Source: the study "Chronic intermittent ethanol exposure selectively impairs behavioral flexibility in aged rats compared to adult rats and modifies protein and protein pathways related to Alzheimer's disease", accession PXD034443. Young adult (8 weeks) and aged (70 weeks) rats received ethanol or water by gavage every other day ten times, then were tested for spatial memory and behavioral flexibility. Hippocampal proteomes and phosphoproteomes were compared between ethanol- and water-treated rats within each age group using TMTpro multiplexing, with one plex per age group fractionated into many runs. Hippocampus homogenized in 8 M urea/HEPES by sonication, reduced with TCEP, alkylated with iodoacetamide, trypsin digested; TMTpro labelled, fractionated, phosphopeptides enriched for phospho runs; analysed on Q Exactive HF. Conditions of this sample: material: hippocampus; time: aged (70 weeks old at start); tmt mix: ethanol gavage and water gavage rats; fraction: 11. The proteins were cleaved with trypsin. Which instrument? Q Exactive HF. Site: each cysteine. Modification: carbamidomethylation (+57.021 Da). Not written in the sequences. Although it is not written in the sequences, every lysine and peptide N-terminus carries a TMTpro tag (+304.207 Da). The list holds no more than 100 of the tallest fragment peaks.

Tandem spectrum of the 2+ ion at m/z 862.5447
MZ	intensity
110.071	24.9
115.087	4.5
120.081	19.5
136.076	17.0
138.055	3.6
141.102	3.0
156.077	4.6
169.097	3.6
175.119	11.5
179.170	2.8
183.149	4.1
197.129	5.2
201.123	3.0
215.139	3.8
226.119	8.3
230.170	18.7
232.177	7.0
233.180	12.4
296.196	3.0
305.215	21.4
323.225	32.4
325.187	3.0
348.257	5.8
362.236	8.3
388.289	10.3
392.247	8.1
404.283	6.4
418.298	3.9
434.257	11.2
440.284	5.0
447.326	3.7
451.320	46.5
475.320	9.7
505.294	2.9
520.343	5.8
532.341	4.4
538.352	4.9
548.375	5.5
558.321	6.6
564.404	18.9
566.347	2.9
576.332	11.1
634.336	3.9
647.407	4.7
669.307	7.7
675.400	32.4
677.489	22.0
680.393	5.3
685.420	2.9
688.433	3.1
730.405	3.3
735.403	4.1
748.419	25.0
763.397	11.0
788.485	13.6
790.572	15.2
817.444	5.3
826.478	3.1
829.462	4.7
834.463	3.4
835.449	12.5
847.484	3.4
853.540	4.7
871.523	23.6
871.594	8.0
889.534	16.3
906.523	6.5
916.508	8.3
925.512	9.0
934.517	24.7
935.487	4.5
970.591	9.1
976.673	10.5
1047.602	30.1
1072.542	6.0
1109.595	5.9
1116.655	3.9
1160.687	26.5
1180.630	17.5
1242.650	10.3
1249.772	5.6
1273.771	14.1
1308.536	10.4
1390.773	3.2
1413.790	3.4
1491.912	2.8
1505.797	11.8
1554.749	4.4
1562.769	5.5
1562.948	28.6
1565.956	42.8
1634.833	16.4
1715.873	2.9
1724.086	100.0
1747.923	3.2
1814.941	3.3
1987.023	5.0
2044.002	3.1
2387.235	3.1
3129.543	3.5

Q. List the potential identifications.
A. {"GIGTDSVILIK": "99%"}

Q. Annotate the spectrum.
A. 451.320 y1 | 564.404 y2 | 677.489 y3 | 790.572 y4 | 976.673 y6 | 1249.772 y9 | 362.236 b1 | 475.320 b2 | 532.341 b3 | 748.419 b5 | 835.449 b6 | 934.517 b7 | 1047.602 b8 | 1160.687 b9 | 1273.771 b10 | 730.405 b5-18 | 817.444 b6-18 | 916.508 b7-18 | 447.326 a2 | 906.523 a7 | 853.540 precursor-18^2 | 1724.086 precursor | 305.215 intact tag